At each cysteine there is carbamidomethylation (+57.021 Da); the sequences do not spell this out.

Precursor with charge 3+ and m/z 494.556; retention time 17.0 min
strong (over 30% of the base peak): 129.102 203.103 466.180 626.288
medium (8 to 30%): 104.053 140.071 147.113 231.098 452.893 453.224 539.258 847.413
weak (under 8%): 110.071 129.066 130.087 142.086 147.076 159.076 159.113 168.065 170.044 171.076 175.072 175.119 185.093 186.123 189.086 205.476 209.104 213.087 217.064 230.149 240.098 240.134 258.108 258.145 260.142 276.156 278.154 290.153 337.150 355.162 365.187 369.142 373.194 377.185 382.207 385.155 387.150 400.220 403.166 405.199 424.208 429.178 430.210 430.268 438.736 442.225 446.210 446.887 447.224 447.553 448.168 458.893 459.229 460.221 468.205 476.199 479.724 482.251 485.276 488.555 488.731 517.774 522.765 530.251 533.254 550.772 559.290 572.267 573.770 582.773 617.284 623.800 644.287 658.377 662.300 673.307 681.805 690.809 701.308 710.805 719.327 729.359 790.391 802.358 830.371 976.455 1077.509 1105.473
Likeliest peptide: TESSTEGKEQEEK (highly likely)
Chemical formula: C58H96N16O29
Calculated monoisotopic mass: 1480.6529 Da
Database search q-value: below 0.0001
Protein match: Matrin-3 (MATR3, P43243)
Protein positions: 618-630
Protein's organism: Homo sapiens
Precursor neutral mass: 1480.646 Da
Order taken from the database: none
Interpreted peaks: y1 +K 147.11; y2 +E 276.16; y3 +E 405.20; y3^2 203.10; y4 +Q 533.25; y5 +E 662.30; y6 +K 790.39; y7 +G 847.41; y7^2 424.21; y8 +E 976.46; y8^2 488.73; y9 +T 1077.51; y9^2 539.26; y10^2 +S 582.77; y11^2 +S 626.29; y12^2 +E 690.81; b2 +TE 231.10; y1-H2O 129.10; y1-NH3 130.09; y2-H2O 258.15; y5-H2O 644.29; y8-H2O^2 479.72; y9-H2O^2 530.25; y10-H2O^2 573.77; y11-H2O^2 617.28; y12-H2O^2 681.81; b2-H2O 213.09; b4-H2O 387.15; b8-H2O 802.36; precursor-H2O^3 488.56

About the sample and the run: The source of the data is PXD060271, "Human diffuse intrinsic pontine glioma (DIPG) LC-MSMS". Taxonomy: Homo sapiens. Digestion: trypsin. Acquisition details: instrument Q Exactive HF, fragmentation HCD.